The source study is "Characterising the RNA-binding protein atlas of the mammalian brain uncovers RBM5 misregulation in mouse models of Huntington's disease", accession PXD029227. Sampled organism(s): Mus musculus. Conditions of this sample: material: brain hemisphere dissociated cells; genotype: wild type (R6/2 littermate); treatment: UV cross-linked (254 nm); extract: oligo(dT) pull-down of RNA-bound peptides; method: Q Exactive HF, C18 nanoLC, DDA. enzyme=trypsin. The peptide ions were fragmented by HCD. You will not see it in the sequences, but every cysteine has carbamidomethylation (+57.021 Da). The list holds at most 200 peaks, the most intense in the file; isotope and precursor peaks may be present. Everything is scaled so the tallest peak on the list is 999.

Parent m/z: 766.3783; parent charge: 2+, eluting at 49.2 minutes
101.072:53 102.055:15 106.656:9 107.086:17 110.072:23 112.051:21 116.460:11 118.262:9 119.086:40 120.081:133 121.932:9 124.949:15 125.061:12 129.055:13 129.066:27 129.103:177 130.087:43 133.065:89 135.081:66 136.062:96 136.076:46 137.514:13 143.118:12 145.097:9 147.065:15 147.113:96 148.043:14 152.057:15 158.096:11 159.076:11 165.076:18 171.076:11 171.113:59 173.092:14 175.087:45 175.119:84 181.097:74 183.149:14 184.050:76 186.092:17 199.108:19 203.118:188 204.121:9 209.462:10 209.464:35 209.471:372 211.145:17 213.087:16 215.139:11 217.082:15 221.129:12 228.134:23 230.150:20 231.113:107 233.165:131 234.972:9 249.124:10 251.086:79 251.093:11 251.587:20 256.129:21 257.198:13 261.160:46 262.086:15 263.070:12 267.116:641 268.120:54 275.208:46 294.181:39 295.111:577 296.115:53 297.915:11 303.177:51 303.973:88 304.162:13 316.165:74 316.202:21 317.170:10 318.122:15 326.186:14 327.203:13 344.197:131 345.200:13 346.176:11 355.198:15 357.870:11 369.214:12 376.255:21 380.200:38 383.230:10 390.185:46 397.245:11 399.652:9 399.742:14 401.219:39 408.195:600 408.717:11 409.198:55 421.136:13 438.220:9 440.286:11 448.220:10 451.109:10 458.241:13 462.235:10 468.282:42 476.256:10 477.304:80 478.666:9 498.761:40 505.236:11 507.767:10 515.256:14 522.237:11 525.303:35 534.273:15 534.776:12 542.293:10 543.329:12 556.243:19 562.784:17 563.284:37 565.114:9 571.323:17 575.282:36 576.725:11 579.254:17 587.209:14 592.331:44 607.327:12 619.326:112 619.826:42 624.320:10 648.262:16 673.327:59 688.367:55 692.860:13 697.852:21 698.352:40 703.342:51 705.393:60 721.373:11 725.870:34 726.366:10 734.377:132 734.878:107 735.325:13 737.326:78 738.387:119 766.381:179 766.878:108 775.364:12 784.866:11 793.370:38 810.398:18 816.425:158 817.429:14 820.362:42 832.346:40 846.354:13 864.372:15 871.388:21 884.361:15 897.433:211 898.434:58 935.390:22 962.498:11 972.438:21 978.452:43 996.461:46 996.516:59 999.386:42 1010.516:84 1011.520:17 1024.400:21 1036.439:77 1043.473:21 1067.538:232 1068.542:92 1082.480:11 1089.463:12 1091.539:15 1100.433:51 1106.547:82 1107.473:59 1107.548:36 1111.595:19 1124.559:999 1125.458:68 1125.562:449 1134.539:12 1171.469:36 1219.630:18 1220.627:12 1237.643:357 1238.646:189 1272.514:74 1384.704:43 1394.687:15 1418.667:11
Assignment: M(ox)FIGGLSW(diox)DTTKK (0.90)
Modified residues: oxidation on M1 and dioxidation on W8 | Elemental formula: C68H106N16O22S | Monoisotopic mass: 1530.7388 Da | Error: +2.1 ppm | Intensity explained: 62% | Cleavages seen: 12 of 12 | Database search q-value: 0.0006 | Protein match: Heterogeneous nuclear ribonucleoprotein D0 (Hnrnpd, Q60668) | Organism: Mus musculus | Measured neutral mass: 1530.742 Da
Peaks accounted for:
147.113: y1
275.208: y2
376.255: y3
477.304: y4
592.331: y5
810.398: y6
897.433: y7
1010.516: y8
1067.538: y9
534.273: y9(2+)
1124.559: y10
562.784: y10(2+)
1237.643: y11
619.326: y11(2+)
1384.704: y12
692.860: y12(2+)
295.111: b2
408.195: b3
522.237: b5
129.103: y1-H2O
130.087: y1-NH3
257.198: y2-H2O
793.370: y6-NH3
1106.547: y10-H2O
1219.630: y11-H2O
231.113: b2-CH4SO
344.197: b3-CH4SO
390.185: b3-H2O
401.219: b4-CH4SO
458.241: b5-CH4SO
571.323: b6-CH4SO
267.116: a2
380.200: a3
734.377: parent-CH4SO(2+)
766.381: parent(2+)
143.118: internal-IG-CO
171.113: internal-IG
217.082: internal-DT
228.134: internal-IGG
230.150: internal-TK
233.165: internal-FI-CO
261.160: internal-FI
421.136: internal-SW(diox)D
120.081: Imm-F
268.120: a2 13C
296.115: b2 13C
345.200: b3-CH4SO 13C
409.198: b3 13C
534.776: y9(2+) 13C
619.826: y11(2+) 13C
734.878: parent-CH4SO(2+) 13C
766.878: parent(2+) 13C
898.434: y7 13C
1011.520: y8 13C
1068.542: y9 13C
1107.548: y10-H2O 13C
1125.562: y10 13C
1220.627: y11-H2O 13C
1238.646: y11 13C